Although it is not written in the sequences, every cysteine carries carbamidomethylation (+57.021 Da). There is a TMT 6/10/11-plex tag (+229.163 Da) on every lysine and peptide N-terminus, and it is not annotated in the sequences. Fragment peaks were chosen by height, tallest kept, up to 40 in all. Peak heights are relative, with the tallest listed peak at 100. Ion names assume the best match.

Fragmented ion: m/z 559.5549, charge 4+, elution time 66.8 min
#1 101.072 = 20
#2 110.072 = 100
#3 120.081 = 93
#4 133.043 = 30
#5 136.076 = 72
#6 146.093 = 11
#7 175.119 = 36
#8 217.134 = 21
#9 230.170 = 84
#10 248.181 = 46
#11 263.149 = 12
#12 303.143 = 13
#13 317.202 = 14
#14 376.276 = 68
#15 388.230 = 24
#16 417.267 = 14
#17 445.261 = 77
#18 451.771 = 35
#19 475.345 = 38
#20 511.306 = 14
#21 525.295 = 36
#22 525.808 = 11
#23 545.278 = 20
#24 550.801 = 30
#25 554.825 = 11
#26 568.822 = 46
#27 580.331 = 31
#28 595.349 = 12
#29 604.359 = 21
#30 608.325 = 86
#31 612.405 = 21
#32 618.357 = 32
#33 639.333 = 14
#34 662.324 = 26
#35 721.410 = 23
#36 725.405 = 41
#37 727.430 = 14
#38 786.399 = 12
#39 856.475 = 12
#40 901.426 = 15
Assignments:
y1 +R: 175.12
y3 +NV: 388.23
y4 +H: 525.30
y4²⁺: 263.15
y5 +N: 639.33
y6 +F: 786.40
y7 +D: 901.43
b3 +AED: 545.28
b4²⁺ +K: 451.77
b6²⁺ +FS: 568.82
b7²⁺ +V: 618.36
b9²⁺ +VD: 725.41
immonium H: 110.07
immonium F: 120.08
cleaved tag: 230.17
Proposed sequence: AEDKFSVVDFNHNVR (confidence 99%)
Matched intensity: 45%; Bonds covered: 10 of 14; Protein's organism: Felis catus; Neutral mass: 2234.190 Da; Order taken from the database: A1-D3, F5-S6, N13-V14

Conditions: Source species: Felis catus. Experimental condition: material: serum. Digestion enzyme: trypsin. Measurements were performed with Q Exactive as the instrument.